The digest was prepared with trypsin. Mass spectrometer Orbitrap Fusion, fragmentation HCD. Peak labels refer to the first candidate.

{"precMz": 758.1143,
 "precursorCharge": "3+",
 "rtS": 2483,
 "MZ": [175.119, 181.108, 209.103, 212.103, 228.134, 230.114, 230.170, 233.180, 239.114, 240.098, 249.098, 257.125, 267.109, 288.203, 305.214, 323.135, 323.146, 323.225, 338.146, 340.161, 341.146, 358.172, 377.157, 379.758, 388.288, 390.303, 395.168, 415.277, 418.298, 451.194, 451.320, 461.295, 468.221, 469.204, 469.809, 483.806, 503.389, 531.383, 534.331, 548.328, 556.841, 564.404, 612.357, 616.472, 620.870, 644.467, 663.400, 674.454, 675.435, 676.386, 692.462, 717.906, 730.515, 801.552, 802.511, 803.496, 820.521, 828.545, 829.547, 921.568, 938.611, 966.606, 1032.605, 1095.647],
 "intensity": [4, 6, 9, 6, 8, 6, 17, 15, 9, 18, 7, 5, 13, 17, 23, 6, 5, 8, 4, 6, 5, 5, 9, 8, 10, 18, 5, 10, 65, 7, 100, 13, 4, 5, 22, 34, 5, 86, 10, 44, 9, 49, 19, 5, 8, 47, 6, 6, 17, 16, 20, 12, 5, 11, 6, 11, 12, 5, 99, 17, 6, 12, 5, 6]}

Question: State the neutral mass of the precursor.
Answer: Neutral mass = 3 × (m/z − 1.00728) = 2271.321 Da.

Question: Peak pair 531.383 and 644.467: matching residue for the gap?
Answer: A gap of 113.084 fits leucine or isoleucine (L/I), residue mass 113.084.

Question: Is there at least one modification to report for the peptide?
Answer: Yes, modified as follows: a TMTpro tag on the N-terminus and a TMTpro tag on K14.

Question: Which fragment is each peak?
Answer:
| m/z | ion |
|---|---|
| 451.320 | y1 |
| 564.404 | y2 |
| 692.462 | y3 |
| 820.521 | y4 |
| 921.568 | y5 |
| 418.298 | b1 |
| 531.383 | b2 |
| 644.467 | b3 |
| 829.547 | b5 |
| 966.606 | b6 |
| 483.806 | b6++ |
| 1095.647 | b7 |
| 548.328 | b7++ |
| 612.357 | b8++ |
| 676.386 | b9++ |
| 674.454 | y3-H2O |
| 675.435 | y3-NH3 |
| 802.511 | y4-H2O |
| 803.496 | y4-NH3 |
| 1032.605 | y6-NH3 |
| 717.906 | b10-H2O++ |
| 390.303 | a1 |
| 503.389 | a2 |
| 616.472 | a3 |
| 801.552 | a5 |
| 938.611 | a6 |
| 181.108 | AH-CO internal |
| 209.103 | AH internal |
| 212.103 | QT-H2O internal |
| 228.134 | IN internal |
| 230.114 | QT internal |
| 239.114 | HE-CO internal |
| 249.098 | HE-H2O internal |
| 257.125 | QQ internal |
| 267.109 | HE internal |
| 323.146 | NAH internal |
| 338.146 | AHE internal |
| 340.161 | QQT-H2O internal |
| 358.172 | QQT internal |
| 377.157 | HEQ-H2O internal |
| 395.168 | HEQ internal |
| 305.214 | intact tag |

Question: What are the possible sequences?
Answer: (+304.21)-LLINAHEQQTQQLK(+304.21), probability 0.99

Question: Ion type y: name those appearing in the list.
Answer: y1, y2, y3, y4 and y5.